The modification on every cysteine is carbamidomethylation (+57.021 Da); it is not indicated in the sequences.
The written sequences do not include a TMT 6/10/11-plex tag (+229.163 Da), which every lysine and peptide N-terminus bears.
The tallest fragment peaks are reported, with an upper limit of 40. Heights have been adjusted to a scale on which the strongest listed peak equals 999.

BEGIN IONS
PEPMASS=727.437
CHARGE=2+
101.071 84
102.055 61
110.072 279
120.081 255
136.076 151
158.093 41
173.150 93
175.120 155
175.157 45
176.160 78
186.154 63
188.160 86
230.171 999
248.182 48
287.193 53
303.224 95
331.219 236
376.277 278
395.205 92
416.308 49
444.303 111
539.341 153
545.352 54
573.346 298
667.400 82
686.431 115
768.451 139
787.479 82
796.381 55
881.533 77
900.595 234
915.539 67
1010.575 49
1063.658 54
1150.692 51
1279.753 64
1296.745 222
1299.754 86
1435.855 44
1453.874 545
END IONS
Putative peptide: TLELTQYK
Estimated confidence: 0.99
Other candidates: none
Chemical formula: C61[13C]8H114N12[15N]2O19
Bonds covered: 7 of 7
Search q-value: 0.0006
Source protein: Microtubule-associated tumor suppressor 1 (MTUS1, Q9ULD2)
Organism: Homo sapiens
Order taken from the database: none
Marked peaks: Q immonium 101.07, E immonium 102.06, Y immonium 136.08, tag ion 230.17, a1 303.22, b1 331.22, y1 376.28, a2 416.31, b2 444.30, y2 539.34, a3 545.35, b3 573.35, y3 667.40, b4 686.43, y4 768.45, b5 787.48, y5 881.53, b6 915.54, y6 1010.58, prec 1453.87

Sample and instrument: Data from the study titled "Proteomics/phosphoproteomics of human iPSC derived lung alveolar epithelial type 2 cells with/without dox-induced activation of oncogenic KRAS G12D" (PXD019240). This sample is of Homo sapiens origin. Experimental condition: strain: iPSC line with NKX2-1 GFP and SFTPC tdTomato reporters; material: iPSC-derived alveolar epithelial type 2 cells; genotype: doxycycline-inducible KRAS G12D in AAVS1; extract: whole proteome; tmt mix: doxycycline vs vehicle. Digestion protease: trypsin. Mass spectrometer: Q Exactive HF-X. Note that fragments of known charge are reported as if singly charged.